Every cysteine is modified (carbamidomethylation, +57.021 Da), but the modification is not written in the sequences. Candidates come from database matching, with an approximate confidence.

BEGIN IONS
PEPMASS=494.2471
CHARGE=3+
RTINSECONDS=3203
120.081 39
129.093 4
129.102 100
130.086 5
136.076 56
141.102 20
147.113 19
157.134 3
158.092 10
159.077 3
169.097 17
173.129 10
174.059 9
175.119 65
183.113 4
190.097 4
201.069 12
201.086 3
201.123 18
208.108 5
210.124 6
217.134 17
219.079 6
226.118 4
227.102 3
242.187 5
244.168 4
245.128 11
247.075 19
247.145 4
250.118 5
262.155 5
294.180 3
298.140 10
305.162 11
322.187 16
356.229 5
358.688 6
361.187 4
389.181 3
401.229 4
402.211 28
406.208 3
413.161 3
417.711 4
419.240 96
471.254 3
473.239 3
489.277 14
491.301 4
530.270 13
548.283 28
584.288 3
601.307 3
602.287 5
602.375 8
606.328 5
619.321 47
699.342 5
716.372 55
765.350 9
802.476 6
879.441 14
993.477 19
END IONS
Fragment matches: 175.119 -> y1 +R | 322.187 -> y2 +F | 419.240 -> y3 +P | 210.124 -> y3++ | 548.283 -> y4 +E | 619.321 -> y5 +A | 716.372 -> y6 +P | 358.688 -> y6++ | 879.441 -> y7 +Y | 993.477 -> y8 +N | 247.075 -> b2 +MD | 765.350 -> b6 | 158.092 -> y1-NH3 | 305.162 -> y2-NH3 | 401.229 -> y3-H2O | 402.211 -> y3-NH3 | 530.270 -> y4-H2O | 601.307 -> y5-H2O | 699.342 -> y6-NH3 | 584.288 -> b5-H2O | 219.079 -> a2 | 141.102 -> internal PA-CO | 169.097 -> internal PA | 201.086 -> internal AE | 217.134 -> internal PF-CO | 227.102 -> internal EP | 242.187 -> internal IK | 245.128 -> internal PF | 298.140 -> internal PAE | 356.229 -> internal IKN | 406.208 -> internal KNY | 471.254 -> internal DIKN | 120.081 -> F immonium | 136.076 -> Y immonium
Sequence: MDIKNYPAEPFR
Confidence: secure, 99%
Chemical formula: C67H101N17O19S; Calculated mass: 1479.7180 Da; Mass error: +1.0 ppm; Intensity explained: 70%; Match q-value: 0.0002; Protein: Tyrosine phenol-lyase (tpl, Q73NN4); Residues: 1-12; Precursor neutral mass: 1479.719 Da

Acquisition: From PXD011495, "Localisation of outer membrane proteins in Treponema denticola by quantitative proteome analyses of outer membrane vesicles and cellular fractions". The sample originates from Treponema denticola ATCC 35405. The protein sample was treated with trypsin for digestion. MS/MS acquired on Q Exactive.